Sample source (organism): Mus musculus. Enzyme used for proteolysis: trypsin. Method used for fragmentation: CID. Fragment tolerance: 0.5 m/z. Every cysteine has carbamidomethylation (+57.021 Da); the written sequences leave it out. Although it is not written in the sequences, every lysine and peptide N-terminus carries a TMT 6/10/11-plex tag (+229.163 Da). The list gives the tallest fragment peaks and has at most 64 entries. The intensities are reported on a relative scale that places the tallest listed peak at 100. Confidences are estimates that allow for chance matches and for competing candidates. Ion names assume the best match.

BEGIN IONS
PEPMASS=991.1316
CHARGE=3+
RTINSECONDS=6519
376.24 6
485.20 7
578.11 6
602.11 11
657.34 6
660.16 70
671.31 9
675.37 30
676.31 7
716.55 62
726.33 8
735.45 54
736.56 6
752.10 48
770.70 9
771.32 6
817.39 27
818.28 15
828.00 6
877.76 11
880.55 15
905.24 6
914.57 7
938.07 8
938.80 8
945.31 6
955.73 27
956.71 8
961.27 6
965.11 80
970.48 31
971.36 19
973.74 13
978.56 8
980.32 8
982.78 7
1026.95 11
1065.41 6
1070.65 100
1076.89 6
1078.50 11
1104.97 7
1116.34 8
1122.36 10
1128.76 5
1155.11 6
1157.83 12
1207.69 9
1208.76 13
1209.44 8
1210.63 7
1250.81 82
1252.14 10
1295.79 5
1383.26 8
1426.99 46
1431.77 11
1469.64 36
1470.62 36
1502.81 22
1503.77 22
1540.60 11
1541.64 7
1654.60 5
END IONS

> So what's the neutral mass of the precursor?
Using (m/z − 1.00728) × 3, the mass is 2970.373 Da.

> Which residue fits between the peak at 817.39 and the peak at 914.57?
The gap is 97.18, which matches proline (P), residue mass 97.05.

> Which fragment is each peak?
485.20 y3 | 671.31 y5 | 905.24 y7 | 1065.41 y8 | 1122.36 y9 | 1209.44 y10 | 1469.64 y12 | 735.45 y12++ | 1540.60 y13 | 770.70 y13++ | 675.37 b5 | 817.39 b7 | 914.57 b8 | 1431.77 b12 | 716.55 b12++ | 1502.81 b13 | 752.10 b13++ | 726.33 y12-H2O++ | 657.34 b5-H2O | 676.31 b5 13C | 1210.63 y10 13C | 1470.62 y12 13C | 1503.77 b13 13C | 1541.64 y13 13C

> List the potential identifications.
  ATASDAAPLQYLAPYSGCSM[+15.9949]GEYFR - 99%

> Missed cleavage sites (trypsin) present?
None present.

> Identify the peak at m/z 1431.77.
m/z 1431.77 = b12; the first 12 residues (ATASDAAPLQYL), charge 1+.